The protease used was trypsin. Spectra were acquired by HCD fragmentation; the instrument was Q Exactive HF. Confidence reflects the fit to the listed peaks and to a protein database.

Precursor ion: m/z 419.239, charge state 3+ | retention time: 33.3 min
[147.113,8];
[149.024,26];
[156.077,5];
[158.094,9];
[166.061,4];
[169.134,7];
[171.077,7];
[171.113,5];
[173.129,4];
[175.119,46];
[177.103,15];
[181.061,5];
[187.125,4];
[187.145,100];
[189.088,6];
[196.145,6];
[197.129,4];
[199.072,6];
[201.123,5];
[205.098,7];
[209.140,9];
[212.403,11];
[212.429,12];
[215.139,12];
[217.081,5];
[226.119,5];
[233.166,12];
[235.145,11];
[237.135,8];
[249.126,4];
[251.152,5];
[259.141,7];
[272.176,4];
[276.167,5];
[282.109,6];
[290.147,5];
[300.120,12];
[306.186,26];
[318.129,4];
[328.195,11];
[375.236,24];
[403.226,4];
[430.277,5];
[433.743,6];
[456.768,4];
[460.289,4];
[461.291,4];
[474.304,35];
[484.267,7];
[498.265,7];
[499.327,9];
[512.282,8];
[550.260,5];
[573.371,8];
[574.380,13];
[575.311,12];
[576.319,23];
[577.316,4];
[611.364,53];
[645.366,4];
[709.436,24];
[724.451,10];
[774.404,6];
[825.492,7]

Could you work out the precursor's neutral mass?
1254.695 Da = 3 × (m/z − 1.00728).

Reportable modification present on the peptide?
Negative.

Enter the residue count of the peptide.
It has 11 residues.

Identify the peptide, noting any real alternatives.
- TIESTIHVVTR | 99%

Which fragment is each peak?
175.119	y1
276.167	y2
375.236	y3
474.304	y4
611.364	y5
306.186	y5^2+
724.451	y6
825.492	y7
456.768	y8^2+
215.139	b2
158.094	y1-NH3
259.141	y2-NH3
512.282	y9-H2O^2+
197.129	b2-H2O
187.145	a2
171.077	internal-ST-H2O
173.129	internal-VT-CO
189.088	internal-ST
199.072	internal-ES-H2O
201.123	internal-VT
209.140	internal-HV-CO
217.081	internal-ES
237.135	internal-HV
251.152	internal-IH
300.120	internal-EST-H2O
318.129	internal-EST

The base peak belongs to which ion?
The peak at m/z 187.145 belongs to a2, i.e. the first 2 residues (TI), charge 1+, minus CO.

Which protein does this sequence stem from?
Ubiquitin carboxyl-terminal hydrolase 34 (USP34, Q70CQ2), residues 3526 to 3536.